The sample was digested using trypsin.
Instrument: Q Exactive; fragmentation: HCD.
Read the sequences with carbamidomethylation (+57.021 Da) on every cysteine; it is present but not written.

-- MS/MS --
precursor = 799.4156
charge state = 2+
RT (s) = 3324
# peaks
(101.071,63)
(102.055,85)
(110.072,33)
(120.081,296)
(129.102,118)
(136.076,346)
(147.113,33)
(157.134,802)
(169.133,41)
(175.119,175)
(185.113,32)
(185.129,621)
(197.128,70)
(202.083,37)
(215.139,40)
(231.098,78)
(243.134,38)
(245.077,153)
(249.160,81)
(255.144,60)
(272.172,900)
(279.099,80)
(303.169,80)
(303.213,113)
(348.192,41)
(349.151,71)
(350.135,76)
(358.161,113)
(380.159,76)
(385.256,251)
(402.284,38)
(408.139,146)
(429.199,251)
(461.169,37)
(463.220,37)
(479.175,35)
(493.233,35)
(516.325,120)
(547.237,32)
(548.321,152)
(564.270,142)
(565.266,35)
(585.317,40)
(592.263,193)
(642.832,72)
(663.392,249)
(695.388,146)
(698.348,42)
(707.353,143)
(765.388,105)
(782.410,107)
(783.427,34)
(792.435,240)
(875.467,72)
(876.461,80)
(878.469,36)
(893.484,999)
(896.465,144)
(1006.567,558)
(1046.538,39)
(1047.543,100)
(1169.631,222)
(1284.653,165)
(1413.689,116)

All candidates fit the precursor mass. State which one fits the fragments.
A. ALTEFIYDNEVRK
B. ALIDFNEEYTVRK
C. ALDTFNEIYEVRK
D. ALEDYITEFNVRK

Result: D, ALEDYITEFNVRK.

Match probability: 99%
Interpreted peaks: 102.055 [imm(E)], 120.081 [imm(F)], 129.102 [y(1)-H2O], 136.076 [imm(Y)], 147.113 [y(1)], 157.134 [a(2)], 185.129 [b(2)], 197.128 [internal-IT-H2O], 215.139 [internal-IT], 231.098 [internal-TE], 243.134 [internal-LE], 245.077 [internal-ED], 279.099 [internal-DY], 303.213 [y(2)], 358.161 [internal-LED], 385.256 [y(3)-NH3], 402.284 [y(3)], 408.139 [internal-EDY], 429.199 [b(4)], 516.325 [y(4)], 585.317 [y(9)^2+], 592.263 [b(5)], 642.832 [y(10)^2+], 663.392 [y(5)], 698.348 [y(11)-H2O^2+], 707.353 [y(11)^2+], 792.435 [y(6)], 875.467 [y(7)-H2O], 876.461 [y(7)-NH3], 893.484 [y(7)], 1006.567 [y(8)], 1169.631 [y(9)], 1284.653 [y(10)], 1413.689 [y(11)]